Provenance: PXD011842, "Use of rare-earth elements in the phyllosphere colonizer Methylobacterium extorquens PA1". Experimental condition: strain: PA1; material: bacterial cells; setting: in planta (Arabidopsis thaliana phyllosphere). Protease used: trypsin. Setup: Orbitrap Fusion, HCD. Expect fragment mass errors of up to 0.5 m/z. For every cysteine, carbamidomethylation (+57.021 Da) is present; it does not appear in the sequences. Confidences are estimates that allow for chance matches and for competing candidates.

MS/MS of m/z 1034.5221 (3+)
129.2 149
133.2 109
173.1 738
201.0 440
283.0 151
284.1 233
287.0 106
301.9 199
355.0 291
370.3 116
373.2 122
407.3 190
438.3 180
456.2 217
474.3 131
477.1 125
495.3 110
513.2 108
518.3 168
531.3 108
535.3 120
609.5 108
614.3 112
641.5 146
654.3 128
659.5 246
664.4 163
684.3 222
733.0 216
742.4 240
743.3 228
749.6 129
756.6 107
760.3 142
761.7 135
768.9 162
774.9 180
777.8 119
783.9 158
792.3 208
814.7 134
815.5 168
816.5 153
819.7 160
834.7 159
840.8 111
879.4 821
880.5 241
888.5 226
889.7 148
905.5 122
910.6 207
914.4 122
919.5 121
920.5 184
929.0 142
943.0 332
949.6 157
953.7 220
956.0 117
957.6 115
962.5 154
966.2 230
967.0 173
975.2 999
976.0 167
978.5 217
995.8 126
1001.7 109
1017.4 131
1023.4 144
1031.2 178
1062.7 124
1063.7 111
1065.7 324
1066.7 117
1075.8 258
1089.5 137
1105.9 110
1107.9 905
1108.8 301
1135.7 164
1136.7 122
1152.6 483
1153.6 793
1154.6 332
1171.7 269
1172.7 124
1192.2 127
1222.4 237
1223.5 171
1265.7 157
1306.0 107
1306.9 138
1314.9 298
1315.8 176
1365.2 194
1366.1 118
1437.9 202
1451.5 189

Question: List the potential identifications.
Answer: TVTATGQTKPPAPGQTQGDISSVSQEQM[Oxidation]LK (confidence 0.99)

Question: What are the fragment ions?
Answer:
173.1  a2
201.0  b2
284.1  b3-H2O
373.2  b4
407.3  y3
456.2  b5-H2O
474.3  b5
531.3  b6
535.3  y4
659.5  b7
664.4  y5
742.4  b8-H2O
768.9  b16^2+
792.3  y6
879.4  y7
880.5  y7 M+1
888.5  b9
889.7  b9 M+1
975.2  y18^2+
978.5  y8
1062.7  b22^2+
1065.7  y9
1066.7  y9 M+1
1107.9  y21^2+
1135.7  b12-H2O or y10-NH3
1152.6  y10
1153.6  b12
1154.6  b12 M+1
1171.7  y22^2+
1222.4  y23^2+
1265.7  y11
1314.9  y25^2+
1365.2  y26^2+
1437.9  y13
1451.5  y28^2+

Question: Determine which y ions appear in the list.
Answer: y3, y4, y5, y6, y7, y8, y9, y10, y11, y13, y18, y21, y22, y23, y25, y26 and y28.

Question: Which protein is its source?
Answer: Uncharacterized protein (KEC54_12430, A0AAX3WN68), residues 37 to 66 (other genes whose proteins hold it: 2).

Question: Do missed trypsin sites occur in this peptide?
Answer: Missed cleavages: none.